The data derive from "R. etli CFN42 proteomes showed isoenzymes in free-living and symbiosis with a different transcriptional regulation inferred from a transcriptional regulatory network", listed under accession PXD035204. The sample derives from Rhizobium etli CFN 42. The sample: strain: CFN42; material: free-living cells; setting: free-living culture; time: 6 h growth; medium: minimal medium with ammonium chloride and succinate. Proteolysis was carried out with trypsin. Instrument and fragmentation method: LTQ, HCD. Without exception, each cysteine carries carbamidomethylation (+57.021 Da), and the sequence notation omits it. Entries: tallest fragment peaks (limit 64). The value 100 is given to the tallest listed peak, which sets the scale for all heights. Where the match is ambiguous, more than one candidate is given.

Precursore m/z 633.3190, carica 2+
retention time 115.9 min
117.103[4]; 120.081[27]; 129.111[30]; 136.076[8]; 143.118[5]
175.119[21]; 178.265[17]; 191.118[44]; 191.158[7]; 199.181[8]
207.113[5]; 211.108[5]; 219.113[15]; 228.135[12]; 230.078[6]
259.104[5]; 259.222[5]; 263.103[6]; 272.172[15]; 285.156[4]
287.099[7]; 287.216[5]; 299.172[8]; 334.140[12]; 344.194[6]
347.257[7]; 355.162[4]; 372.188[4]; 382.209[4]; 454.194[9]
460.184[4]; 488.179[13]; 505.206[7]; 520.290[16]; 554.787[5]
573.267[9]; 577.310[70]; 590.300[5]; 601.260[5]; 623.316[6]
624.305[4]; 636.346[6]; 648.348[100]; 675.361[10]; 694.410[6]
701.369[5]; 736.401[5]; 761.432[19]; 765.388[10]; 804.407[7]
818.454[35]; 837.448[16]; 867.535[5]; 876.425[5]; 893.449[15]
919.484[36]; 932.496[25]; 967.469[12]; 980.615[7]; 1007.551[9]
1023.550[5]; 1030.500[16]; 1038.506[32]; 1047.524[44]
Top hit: AFDNGLAGPFTR (very high, 99%)
Mods: none
Precursor mass error: +2.7 ppm
Matched intensity: 56%
Protein: Polysialic acid capsule expression protein (kpsF, Q2K4C1)
Protein positions: 34-45
Measured neutral mass: 1264.623 Da
Order taken from the database: A1-F2, P9-T11
Peak labels:
117.103[4] unknown; 120.081[27] immonium F; 129.111[30] unknown; 136.076[8] unknown; 143.118[5] unknown
175.119[21] y1; 178.265[17] unknown; 191.118[44] a2; 191.158[7] unknown; 199.181[8] unknown
207.113[5] unknown; 211.108[5] unknown; 219.113[15] b2; 228.135[12] unknown; 230.078[6] DN internal
259.104[5] unknown; 259.222[5] unknown; 263.103[6] FD internal; 272.172[15] unknown; 285.156[4] NGL internal
287.099[7] DNG internal; 287.216[5] unknown; 299.172[8] GLAG internal; 334.140[12] b3; 344.194[6] unknown
347.257[7] unknown; 355.162[4] unknown; 372.188[4] unknown; 382.209[4] unknown; 454.194[9] unknown
460.184[4] unknown; 488.179[13] b5-NH3; 505.206[7] b5; 520.290[16] y4; 554.787[5] unknown
573.267[9] unknown; 577.310[70] y5; 590.300[5] unknown; 601.260[5] b6-NH3; 623.316[6] unknown
624.305[4] unknown; 636.346[6] unknown; 648.348[100] y6; 675.361[10] unknown; 694.410[6] unknown
701.369[5] unknown; 736.401[5] unknown; 761.432[19] y7; 765.388[10] unknown; 804.407[7] unknown
818.454[35] y8; 837.448[16] unknown; 867.535[5] unknown; 876.425[5] unknown; 893.449[15] unknown
919.484[36] unknown; 932.496[25] y9; 967.469[12] unknown; 980.615[7] unknown; 1007.551[9] unknown
1023.550[5] unknown; 1030.500[16] y10-NH3; 1038.506[32] unknown; 1047.524[44] y10